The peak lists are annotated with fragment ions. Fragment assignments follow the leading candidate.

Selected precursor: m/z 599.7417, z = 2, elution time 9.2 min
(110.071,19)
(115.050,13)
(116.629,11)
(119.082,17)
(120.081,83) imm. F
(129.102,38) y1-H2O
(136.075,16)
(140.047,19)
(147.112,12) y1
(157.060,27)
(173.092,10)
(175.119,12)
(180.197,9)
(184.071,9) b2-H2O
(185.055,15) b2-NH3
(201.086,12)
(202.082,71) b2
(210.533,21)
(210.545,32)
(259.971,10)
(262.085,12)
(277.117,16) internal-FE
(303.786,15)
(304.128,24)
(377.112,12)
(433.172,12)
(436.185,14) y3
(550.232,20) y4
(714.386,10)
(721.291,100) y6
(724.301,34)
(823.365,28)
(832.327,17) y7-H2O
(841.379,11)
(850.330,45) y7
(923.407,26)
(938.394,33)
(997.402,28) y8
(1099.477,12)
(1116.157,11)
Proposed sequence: SNFEGNNC(+57.02)EK
Chance of being right: 0.99
Modifications: carbamidomethylation on C8
Calculated mass: 1197.4721 Da
Mass error: -2.7 ppm
Explained intensity: 50%
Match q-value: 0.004
Source protein: Fibropellin-1-like (LOC116299776, A0A6P8I8G8)
Measured neutral mass: 1197.469 Da
Residues the ladder does not order: S1-N2, G5-N6, C8-E9

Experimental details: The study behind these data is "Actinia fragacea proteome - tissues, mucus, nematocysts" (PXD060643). Organism of origin: Actinia fragacea. Enzyme: trypsin. Instrument = Q Exactive HF; fragmentation = HCD.